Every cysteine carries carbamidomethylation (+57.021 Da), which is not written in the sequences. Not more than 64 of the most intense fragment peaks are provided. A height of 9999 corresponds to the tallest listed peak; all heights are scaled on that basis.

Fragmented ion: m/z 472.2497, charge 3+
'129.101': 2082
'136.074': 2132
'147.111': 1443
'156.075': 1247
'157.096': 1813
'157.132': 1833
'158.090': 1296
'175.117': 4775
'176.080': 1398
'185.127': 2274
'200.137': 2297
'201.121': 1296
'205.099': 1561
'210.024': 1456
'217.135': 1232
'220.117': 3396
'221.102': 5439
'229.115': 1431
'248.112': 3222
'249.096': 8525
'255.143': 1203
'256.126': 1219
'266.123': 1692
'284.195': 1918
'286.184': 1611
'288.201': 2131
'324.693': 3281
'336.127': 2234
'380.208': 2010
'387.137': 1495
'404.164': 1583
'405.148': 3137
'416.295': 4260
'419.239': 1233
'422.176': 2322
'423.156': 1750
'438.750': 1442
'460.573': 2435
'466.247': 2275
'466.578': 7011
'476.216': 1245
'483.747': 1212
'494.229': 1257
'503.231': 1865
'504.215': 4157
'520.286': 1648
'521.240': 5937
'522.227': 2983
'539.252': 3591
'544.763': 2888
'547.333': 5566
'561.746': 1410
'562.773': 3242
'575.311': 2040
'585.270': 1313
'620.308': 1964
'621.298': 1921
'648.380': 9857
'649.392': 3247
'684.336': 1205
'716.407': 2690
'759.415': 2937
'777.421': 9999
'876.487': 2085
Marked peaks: [(147.11, "y1"), (416.30, "y3"), (547.33, "y4"), (648.38, "y5"), (324.69, "y5^2+"), (777.42, "y6"), (876.49, "y7"), (438.75, "y7^2+"), (575.31, "y10^2+"), (266.12, "b2"), (539.25, "b5"), (129.10, "y1-H2O"), (286.18, "y2-NH3"), (200.14, "y3-NH3^2+"), (759.42, "y6-H2O"), (380.21, "y6-H2O^2+"), (248.11, "b2-H2O"), (249.10, "b2-NH3"), (336.13, "b3-NH3"), (422.18, "b4-H2O"), (423.16, "b4-NH3"), (521.24, "b5-H2O"), (522.23, "b5-NH3"), (620.31, "b6-H2O"), (621.30, "b6-NH3"), (466.25, "precursor-H2O^3+"), (466.58, "precursor-NH3^3+"), (201.12, "internal VE-CO"), (229.12, "internal VE")]
Peptide: QHSSVVETMLRK (prob. 99%)
Calculated mass: 1413.7398 Da | Mass error: -8.9 ppm | Cleavages seen: 7 of 11 | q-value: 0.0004 | Source protein: DUF19 domain-containing protein (MGAL_10B086064, A0A8B6DBC4) | Residues: 172-183 | Species: Mytilus galloprovincialis | Measured neutral mass: 1413.727 Da | Order taken from the database: Q1-H2, S3-V5, L10-R11

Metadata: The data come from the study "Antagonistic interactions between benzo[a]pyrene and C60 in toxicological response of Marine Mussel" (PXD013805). Sample origin: Mytilus galloprovincialis. Marine mussels were exposed for 3 days to benzo[a]pyrene, fullerene (nC60) or mixtures of benzo[a]pyrene with 1 mg/L nC60, against a DMSO vehicle control, to study the interaction of the two contaminants. Label-free shotgun proteomics of digestive gland tissue (3 pooled mussels per replicate) was used alongside DNA damage biomarkers and chemical uptake measurements. Recorded for this sample: material: digestive gland. The peptides come from proteins digested with trypsin. These spectra were measured on LTQ Orbitrap Velos.